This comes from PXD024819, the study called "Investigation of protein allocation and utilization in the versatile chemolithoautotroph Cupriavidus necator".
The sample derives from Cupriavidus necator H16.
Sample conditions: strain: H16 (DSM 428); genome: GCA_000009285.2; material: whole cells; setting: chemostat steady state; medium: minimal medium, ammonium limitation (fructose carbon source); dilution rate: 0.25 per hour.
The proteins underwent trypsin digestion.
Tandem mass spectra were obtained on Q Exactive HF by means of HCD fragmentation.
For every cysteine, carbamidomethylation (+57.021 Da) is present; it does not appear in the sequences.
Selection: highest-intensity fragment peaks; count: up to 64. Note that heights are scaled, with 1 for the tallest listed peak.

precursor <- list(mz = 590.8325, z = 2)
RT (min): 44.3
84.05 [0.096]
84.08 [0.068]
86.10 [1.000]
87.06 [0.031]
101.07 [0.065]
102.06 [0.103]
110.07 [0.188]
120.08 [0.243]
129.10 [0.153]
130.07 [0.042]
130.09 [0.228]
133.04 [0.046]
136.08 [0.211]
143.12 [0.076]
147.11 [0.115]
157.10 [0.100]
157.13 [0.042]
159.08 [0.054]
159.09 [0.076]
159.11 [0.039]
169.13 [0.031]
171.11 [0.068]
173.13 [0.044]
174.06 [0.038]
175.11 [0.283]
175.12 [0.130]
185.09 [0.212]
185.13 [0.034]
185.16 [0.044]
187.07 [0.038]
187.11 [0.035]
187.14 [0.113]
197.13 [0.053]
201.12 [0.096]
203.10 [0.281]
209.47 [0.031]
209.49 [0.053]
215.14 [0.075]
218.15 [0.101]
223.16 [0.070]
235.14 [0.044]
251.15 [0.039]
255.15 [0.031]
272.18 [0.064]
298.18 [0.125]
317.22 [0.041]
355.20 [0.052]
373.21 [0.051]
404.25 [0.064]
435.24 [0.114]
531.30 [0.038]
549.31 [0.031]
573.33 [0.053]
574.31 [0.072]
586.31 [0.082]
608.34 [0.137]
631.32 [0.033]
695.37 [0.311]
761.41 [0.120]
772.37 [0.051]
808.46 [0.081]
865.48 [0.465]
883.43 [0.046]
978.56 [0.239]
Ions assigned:
y1 +K 147.11
y2 +A 218.15
y3 +V 317.22
y4 +S 404.25
y6 +GF 608.34
y7 +S 695.37
y8 +L 808.46
y9 +G 865.48
y10 +L 978.56
b2 +TT 203.10
b4 +LG 373.21
b6 +LS 573.33
y1-H2O 129.10
y1-NH3 130.09
y2-NH3 201.12
y11-H2O 2+ 531.30
b2-H2O 185.09
b3-H2O 298.18
b4-H2O 355.20
a2 175.11
int. LG-CO 143.12
int. SV-CO 159.11
int. LG 171.11
int. SV 187.11
int. TL-CO 187.14
int. TL-H2O 197.13
int. TL 215.14
imm. K-NH3 84.08
imm. L/I 86.10
imm. F 120.08
Rank 1: TTLGLSGFSVAK
Assignment confidence: 0.99
Calculated mass: 1179.6499 Da
Mass error: +0.4 ppm
Share of listed intensity explained: 68%
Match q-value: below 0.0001
From protein: Flagellin (fliC, Q0JYN2)
Position in protein: 166-177
Observed mass: 1179.650 Da